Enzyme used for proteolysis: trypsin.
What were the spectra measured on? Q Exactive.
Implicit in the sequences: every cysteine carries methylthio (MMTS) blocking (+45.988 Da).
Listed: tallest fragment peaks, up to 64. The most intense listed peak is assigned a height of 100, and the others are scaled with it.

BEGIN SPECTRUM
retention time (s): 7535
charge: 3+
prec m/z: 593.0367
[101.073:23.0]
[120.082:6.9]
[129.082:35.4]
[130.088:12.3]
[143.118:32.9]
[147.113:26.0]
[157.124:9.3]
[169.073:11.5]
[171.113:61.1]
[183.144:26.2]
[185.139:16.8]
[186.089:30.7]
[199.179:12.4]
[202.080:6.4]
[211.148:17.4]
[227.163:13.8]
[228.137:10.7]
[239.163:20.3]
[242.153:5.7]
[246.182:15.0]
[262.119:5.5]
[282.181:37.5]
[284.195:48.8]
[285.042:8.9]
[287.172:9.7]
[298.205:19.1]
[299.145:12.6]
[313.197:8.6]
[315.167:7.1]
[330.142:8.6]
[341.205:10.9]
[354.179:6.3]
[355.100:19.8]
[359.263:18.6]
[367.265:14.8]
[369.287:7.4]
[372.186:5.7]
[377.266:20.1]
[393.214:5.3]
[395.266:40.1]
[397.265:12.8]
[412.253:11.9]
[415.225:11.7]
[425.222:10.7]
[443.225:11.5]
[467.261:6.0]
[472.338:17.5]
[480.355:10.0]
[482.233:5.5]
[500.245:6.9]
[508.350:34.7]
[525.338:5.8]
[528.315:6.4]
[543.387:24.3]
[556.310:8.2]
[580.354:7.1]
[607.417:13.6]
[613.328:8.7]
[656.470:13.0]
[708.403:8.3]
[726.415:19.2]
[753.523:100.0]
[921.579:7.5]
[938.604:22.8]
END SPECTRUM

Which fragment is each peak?
  130.088 y1-NH3
  143.118 a2
  147.113 y1
  171.113 b2
  202.080 internal SGG
  246.182 y2
  282.181 internal PLA
  284.195 b3
  315.167 internal SGGI
  359.263 y3
  377.266 y7 2+
  395.266 internal PLAL
  508.350 internal PLALL
  525.338 b6
  543.387 y5
  607.417 internal PLALLV
  656.470 y6
  708.403 b9-H2O
  726.415 b9
  753.523 y7
  921.579 y9-NH3
  938.604 y9

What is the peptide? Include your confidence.
VAILGASGGIGQPLALLVK
Confidence in the match: 0.99
Other candidates: nothing close

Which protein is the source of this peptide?
malate dehydrogenase (KY290_018853, A0ABQ7VFD5), residues 96 to 114 (shared; other genes: 1).

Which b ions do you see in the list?
b2, b3, b6 and b9.

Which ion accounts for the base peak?
m/z 753.523, ion y7, the last 7 residues (PLALLVK), charge 1+.